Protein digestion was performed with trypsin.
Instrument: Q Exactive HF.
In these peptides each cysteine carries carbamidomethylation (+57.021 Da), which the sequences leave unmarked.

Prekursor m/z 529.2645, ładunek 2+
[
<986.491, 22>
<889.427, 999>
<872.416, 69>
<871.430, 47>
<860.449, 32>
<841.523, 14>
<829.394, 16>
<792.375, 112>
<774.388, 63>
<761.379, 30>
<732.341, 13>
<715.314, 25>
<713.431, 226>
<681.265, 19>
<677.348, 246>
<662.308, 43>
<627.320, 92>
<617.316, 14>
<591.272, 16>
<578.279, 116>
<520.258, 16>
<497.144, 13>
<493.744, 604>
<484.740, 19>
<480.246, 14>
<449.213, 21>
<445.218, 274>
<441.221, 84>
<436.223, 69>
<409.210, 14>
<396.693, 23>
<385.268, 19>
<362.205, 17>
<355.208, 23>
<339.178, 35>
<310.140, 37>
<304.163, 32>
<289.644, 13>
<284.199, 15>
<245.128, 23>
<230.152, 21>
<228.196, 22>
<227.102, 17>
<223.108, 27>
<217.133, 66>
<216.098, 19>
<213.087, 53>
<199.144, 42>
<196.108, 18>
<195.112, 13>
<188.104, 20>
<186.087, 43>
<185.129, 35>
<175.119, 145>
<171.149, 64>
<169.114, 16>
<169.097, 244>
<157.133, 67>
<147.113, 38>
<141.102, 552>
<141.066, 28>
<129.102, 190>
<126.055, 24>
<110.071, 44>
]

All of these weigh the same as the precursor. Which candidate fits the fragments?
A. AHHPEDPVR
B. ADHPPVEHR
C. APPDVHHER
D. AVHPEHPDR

The peptide is APPDVHHER (C).

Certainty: 99%
Interpreted peaks:
110.071 → imm. H
141.102 → a2
169.097 → b2
175.119 → y1
195.112 → int(PP)
213.087 → int(PD)
289.644 → y4++
304.163 → y2
310.140 → int(PPD)
339.178 → y5++
396.693 → y6++
409.210 → int(PPDV)
441.221 → y3
445.218 → y7++
449.213 → int(PDVH)
480.246 → b5
484.740 → y8-H2O++
493.744 → y8++
520.258 → parent-H2O++
578.279 → y4
677.348 → y5
715.314 → int(PDVHHE)
792.375 → y6
889.427 → y7